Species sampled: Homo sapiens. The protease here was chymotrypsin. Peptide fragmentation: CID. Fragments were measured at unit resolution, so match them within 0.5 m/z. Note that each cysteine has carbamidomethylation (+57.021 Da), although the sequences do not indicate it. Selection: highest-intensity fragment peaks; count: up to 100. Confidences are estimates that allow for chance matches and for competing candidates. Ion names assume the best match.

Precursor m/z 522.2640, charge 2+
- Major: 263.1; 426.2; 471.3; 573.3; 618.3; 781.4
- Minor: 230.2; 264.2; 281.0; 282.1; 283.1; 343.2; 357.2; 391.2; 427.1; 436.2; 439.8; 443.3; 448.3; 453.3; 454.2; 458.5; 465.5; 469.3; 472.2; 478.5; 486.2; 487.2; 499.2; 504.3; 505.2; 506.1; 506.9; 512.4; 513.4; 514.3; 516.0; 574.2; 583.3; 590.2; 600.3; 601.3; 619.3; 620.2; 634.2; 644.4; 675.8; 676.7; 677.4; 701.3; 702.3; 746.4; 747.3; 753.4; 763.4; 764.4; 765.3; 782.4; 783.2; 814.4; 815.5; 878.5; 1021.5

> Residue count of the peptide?
The peptide has 9 residues.

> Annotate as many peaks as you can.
[(263.1, "y2"), (426.2, "y3"), (573.3, "y4"), (701.3, "y6"), (814.4, "y7"), (230.2, "b2"), (343.2, "b3"), (471.3, "b5"), (618.3, "b6"), (781.4, "b7"), (453.3, "b5-H2O"), (454.2, "b5-NH3"), (600.3, "b6-H2O"), (763.4, "b7-H2O"), (753.4, "a7"), (427.1, "y3+i"), (472.2, "b5+i"), (574.2, "y4+i"), (619.3, "b6+i"), (702.3, "y6+i"), (782.4, "b7+i"), (815.5, "y7+i")]

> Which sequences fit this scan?
TQLGAFYPF [high, 99%]

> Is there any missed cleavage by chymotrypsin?
2, after L3 and F6.